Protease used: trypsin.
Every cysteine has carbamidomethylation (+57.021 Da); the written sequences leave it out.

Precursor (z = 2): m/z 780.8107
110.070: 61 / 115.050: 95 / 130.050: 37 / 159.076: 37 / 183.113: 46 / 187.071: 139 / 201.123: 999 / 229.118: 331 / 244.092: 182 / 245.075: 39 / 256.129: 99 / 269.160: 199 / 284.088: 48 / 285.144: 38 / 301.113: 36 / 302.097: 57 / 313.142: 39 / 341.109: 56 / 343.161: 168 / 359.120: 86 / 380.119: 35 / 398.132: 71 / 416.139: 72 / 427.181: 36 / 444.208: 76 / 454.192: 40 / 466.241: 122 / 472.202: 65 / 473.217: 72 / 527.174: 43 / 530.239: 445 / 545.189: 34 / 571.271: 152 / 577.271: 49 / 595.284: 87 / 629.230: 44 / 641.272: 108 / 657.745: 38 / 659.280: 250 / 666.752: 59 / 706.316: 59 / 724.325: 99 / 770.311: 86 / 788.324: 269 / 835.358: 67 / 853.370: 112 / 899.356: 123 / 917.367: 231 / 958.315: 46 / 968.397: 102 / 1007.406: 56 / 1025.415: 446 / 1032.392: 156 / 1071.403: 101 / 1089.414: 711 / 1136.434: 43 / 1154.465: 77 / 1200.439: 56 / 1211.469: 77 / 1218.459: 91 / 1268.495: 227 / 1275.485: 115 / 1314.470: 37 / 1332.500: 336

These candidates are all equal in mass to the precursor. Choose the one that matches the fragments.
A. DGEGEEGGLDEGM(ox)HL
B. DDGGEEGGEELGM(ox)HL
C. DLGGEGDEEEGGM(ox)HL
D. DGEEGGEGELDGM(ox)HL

C
Matches among the b and y ions: 5 for A, 2 for B, 15 for C and 5 for D.

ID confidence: near certain, 99%
Annotated peaks: y2 = 269.160; y4 = 473.217; y5 = 530.239; y6 = 659.280; y7 = 788.324; y8 = 917.367; y9 = 1032.392; y10 = 1089.414; y11 = 1218.459; y12 = 1275.485; y13 = 1332.500; y13^2 = 666.752; b2 = 229.118; b4 = 343.161; b5 = 472.202; y5-64 = 466.241; y6-64 = 595.284; y6-18 = 641.272; y7-64 = 724.325; y7-18 = 770.311; y8-64 = 853.370; y8-18 = 899.356; y9-64 = 968.397; y10-64 = 1025.415; y10-18 = 1071.403; y11-64 = 1154.465; y11-18 = 1200.439; y13-64 = 1268.495; y13-18^2 = 657.745; b5-18 = 454.192; a2 = 201.123; a5 = 444.208; int GG = 115.050; int GE-28 = 159.076; int GE = 187.071; int GGE = 244.092; int DE = 245.075; int EGD-18 = 284.088; int GGEG = 301.113; int EGD = 302.097; int GEGD = 359.120; H immonium = 110.070